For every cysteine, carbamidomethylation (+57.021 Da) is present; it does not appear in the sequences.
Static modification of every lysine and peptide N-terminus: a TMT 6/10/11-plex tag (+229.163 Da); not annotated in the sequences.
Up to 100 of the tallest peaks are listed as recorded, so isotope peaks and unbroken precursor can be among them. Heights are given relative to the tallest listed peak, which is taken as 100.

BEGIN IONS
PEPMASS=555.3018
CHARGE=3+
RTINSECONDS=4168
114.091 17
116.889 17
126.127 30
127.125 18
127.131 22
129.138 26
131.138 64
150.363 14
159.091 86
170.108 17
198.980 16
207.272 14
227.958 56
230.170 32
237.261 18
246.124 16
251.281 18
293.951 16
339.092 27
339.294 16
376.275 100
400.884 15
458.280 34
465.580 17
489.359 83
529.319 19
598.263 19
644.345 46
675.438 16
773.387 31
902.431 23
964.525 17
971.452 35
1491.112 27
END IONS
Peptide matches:
1. DIADEESWIK 99%
Mods: only the fixed ones | Molecular formula: C69[13C]8H120N14[15N]2O24 | Matched intensity: 65% | Cleavages seen: 8 of 9 | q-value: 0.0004 | Protein's organism: Drosophila melanogaster | Neutral mass: 1662.884 Da | Order not shown by the fragments: D1-I2
Peak identities:
376.275 y1
489.359 y2
675.438 y3
458.280 b2
529.319 b3
644.345 b4
773.387 b5
902.431 b6
971.452 b7-H2O
159.091 W immonium
230.170 tag ion
126.127 tag reporter
127.125 tag reporter
127.131 tag reporter
129.138 tag reporter
131.138 tag reporter

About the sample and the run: The sample under study is from Drosophila melanogaster. Experimental condition: material: embryos; time: 18-24 h after egg laying; extract: anti-HA immunoprecipitation; mixed conditions: BRWD3-HA IP and Oregon-R control IP, 3 replicates each. The sample was digested using trypsin. Spectra were acquired by HCD fragmentation; the instrument was Orbitrap Fusion.